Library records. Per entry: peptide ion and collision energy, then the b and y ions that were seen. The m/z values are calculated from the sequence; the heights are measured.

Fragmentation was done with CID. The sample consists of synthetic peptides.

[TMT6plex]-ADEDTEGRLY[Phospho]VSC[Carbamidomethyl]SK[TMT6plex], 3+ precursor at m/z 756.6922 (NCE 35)
301.207 4 b1
376.276 13 y1
416.234 18 b2
463.308 7 y2
545.277 7 b3
552.262 15 b8 2+
608.804 4 b9 2+
623.338 7 y3
660.304 46 b4
661.331 16 y8 2+
689.841 44 y9 2+
710.370 21 y4
730.319 100 b10 2+
761.352 3 b5
779.853 4 b11 2+
804.886 64 y11 2+
809.439 9 y5
823.369 3 b12 2+
862.400 11 y12 2+
890.394 25 b6
903.384 2 b13 2+
926.921 9 y13 2+
946.900 3 b14 2+
947.416 5 b7
984.435 7 y14 2+
1052.469 6 y6
1165.553 7 y7

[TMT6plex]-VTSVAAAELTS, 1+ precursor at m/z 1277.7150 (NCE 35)
430.286 10 b2
517.318 27 b3
616.387 46 b4
687.424 68 b5
758.461 71 b6
829.498 63 b7
958.541 100 b8
1071.625 41 b9
1172.672 12 b10

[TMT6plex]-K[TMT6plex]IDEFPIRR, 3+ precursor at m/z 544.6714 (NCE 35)
175.119 26 y1
271.182 6 y4 2+
294.218 5 b1 2+
344.716 31 y5 2+
350.760 3 b2 2+
408.273 62 b3 2+
409.238 53 y6 2+
444.304 3 y3
466.751 6 y7 2+
472.794 24 b4 2+
523.293 66 y8 2+
587.428 6 b1
594.855 7 b6 2+
651.397 22 b7 2+
688.425 6 y5
700.512 7 b2
729.448 100 b8 2+
815.539 40 b3
817.468 14 y6
932.495 9 y7
944.582 7 b4
1091.650 3 b5
1301.787 1 b7

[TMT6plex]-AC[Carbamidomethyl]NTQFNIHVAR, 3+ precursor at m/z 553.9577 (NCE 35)
175.119 6 y1
241.645 15 y4 2+
246.156 14 y2
298.187 7 y5 2+
301.207 6 b1
345.224 33 y3
355.209 11 y6 2+
428.743 27 y7 2+
461.238 18 b2
482.283 100 y4
492.772 11 y8 2+
543.296 24 y9 2+
575.281 33 b3
595.367 36 y5
600.318 1 y10 2+
658.324 43 b9 2+
676.329 25 b4
680.333 2 y11 2+
707.859 27 b10 2+
709.410 73 y6
743.377 26 b11 2+
804.387 61 b5
856.479 66 y7
951.456 9 b6
984.537 9 y8
1065.499 13 b7
1178.583 10 b8

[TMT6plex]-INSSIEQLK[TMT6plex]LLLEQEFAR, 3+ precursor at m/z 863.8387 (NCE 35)
343.254 100 b1
393.224 23 y3
457.297 14 b2
544.329 5 b3
631.361 18 b4
650.326 41 y5
736.448 100 b9 2+
738.443 27 y10 2+
744.445 27 b5
779.368 32 y6
792.990 77 b10 2+
794.985 23 y11 2+
849.532 68 b11 2+
873.488 27 b6
892.452 36 y7
906.074 32 b12 2+
923.535 5 y13 2+
970.595 36 b13 2+
980.077 14 y14 2+
1001.547 18 b7
1005.536 36 y8
1023.593 23 y15 2+
1034.625 23 b14 2+
1067.109 14 y16 2+
1099.146 36 b15 2+
1114.631 14 b8
1118.620 36 y9
1124.131 86 y17 2+
1172.680 23 b16 2+
1208.199 36 b17 2+
1475.878 9 y10

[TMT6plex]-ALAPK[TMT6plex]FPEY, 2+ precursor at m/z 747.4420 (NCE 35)
301.207 29 b1
408.177 6 y3
414.291 48 b2
456.755 4 y5 2+
470.323 26 b5 2+
485.328 58 b3
505.281 3 y6 2+
543.857 79 b6 2+
555.245 4 y4
592.384 3 b7 2+
656.905 100 b8 2+
912.503 4 y5
939.639 6 b5
1009.556 100 y6
1080.593 34 y7
1086.708 12 b6
1193.677 17 y8

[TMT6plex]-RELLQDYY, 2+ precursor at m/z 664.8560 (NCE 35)
345.145 1 y2
371.245 1 b4 2+
386.271 1 b1
435.274 6 b5 2+
492.787 100 b6 2+
515.314 1 b2
574.319 16 b7 2+
628.398 1 b3
741.482 2 b4
869.541 2 b5
984.568 3 b6

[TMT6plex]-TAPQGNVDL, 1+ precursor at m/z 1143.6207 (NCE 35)
331.218 1 b1
402.255 12 b2
627.366 9 b4
684.388 4 b5
742.373 38 y7
798.431 27 b6
813.410 14 y8
897.499 33 b7
1012.526 100 b8

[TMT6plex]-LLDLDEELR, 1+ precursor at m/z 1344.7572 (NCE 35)
417.246 4 y3
456.338 3 b2
546.288 51 y4
571.365 23 b3
661.315 4 y5
684.449 6 b4
774.399 100 y6
799.476 45 b5
889.426 8 y7
928.519 23 b6
1002.510 4 y8
1057.562 72 b7
1170.646 54 b8

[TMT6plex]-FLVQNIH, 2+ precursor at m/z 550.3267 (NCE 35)
156.077 7 y1
269.161 6 y2
377.239 3 b1
383.204 4 y3
490.323 11 b2
511.262 4 y4
589.391 25 b3
610.331 2 y5
717.450 19 b4
723.415 2 y6
831.493 51 b5
944.577 100 b6

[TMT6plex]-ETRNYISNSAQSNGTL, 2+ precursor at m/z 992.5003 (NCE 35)
359.213 12 b1
604.317 19 b8 2+
616.362 12 b3
647.833 19 b9 2+
683.352 25 b10 2+
690.342 6 y7
730.405 12 b4
747.381 100 b11 2+
777.374 6 y8
790.897 50 b12 2+
847.918 56 b13 2+
876.429 81 b14 2+
891.417 12 y9
893.468 31 b5
926.953 69 b15 2+
978.449 19 y10
1006.552 44 b6
1093.584 19 b7
1207.627 25 b8
1294.659 12 b9
1365.696 38 b10
1493.755 19 b11
1580.787 6 b12
1625.788 12 y15

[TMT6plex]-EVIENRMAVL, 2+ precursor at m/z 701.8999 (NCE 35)
231.170 4 y2
302.207 2 y3
359.213 48 b1
416.721 1 y7 2+
458.281 59 b2
473.263 3 y8 2+
485.780 45 b6 2+
522.797 2 y9 2+
551.300 21 b7 2+
571.365 76 b3
586.818 95 b8 2+
589.349 13 y5
636.353 100 b9 2+
703.392 31 y6
814.451 14 b5
832.435 23 y7
945.519 34 y8
970.552 2 b6
1044.587 40 y9
1101.592 1 b7
1172.630 6 b8

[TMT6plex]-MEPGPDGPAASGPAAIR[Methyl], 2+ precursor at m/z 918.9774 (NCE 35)
361.211 9 b1
462.767 9 y10 2+
490.253 40 b2
491.277 9 y11 2+
541.346 2 y5
587.306 1 b3
597.317 2 y13 2+
598.367 3 y6
644.328 5 b4
674.354 10 y15 2+
685.399 5 y7
741.380 1 b5
756.436 3 y8
827.473 1 y9
856.407 87 b6
924.526 2 y10
981.548 100 y11
1081.519 3 b9
1096.575 1 y12
1152.556 4 b10
1193.627 5 y13
1239.588 2 b11
1250.649 3 y14
1296.609 2 b12
1347.702 44 y15
1476.744 3 y16
1535.736 2 b15
1648.820 2 b16

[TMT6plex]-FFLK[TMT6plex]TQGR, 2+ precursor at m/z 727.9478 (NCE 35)
231.127 15 y4 2+
232.140 7 y2
360.199 9 y3
377.239 57 b1
409.756 3 y5 2+
461.247 31 y4
466.298 9 y6 2+
497.828 16 b4 2+
524.307 53 b2
539.832 36 y7 2+
548.352 19 b5 2+
612.381 60 b6 2+
637.391 31 b3
640.892 47 b7 2+
818.505 40 y5
931.589 38 y6
994.649 51 b4
1078.657 100 y7
1095.697 17 b5
1223.755 11 b6
1280.777 51 b7